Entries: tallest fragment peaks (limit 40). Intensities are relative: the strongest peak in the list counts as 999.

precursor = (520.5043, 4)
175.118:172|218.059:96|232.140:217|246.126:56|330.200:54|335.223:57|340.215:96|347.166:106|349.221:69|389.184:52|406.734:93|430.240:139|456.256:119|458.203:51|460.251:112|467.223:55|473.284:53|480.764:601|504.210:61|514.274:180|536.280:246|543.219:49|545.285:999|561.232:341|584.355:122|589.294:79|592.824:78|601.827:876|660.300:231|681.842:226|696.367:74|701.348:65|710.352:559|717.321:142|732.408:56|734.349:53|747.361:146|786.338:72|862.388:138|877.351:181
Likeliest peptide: KMEDGVGC[Carbamidomethyl]LETAEEAKRR
Match confidence: 99%
Precursor error: -0.2 ppm
Share of listed intensity explained: 72%
From protein: Myosin-9 (Myh9, Q8VDD5)
Location: 1372-1389
What each peak is: y9^2 = 545.285 | y10^2 = 601.827 | y8^2 = 480.764 | y12^2 = 710.352 | b5 = 561.232 | y9-H2O^2 = 536.280 | b6 = 660.300 | y11^2 = 681.842 | b8 = 877.351 | y1 = 175.118 | b7 = 717.321 | y7^2 = 430.240 | internal GC[Carbamidomethyl] = 218.059 | y10-H2O^2 = 592.824 | y12-H2O^2 = 701.348 | b4 = 504.210 | y5^2 = 330.200 | b3 = 389.184 | b5-H2O = 543.219

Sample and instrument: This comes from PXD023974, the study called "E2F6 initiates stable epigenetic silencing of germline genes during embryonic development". The sample comes from Mus musculus. Recorded for this sample: strain: E14TG2a embryonic stem cells; material: nuclear extract; genotype: 3xHA-E2F6 expressing; treatment: anti-HA immunoprecipitation. Acquisition instrument: Q Exactive Plus.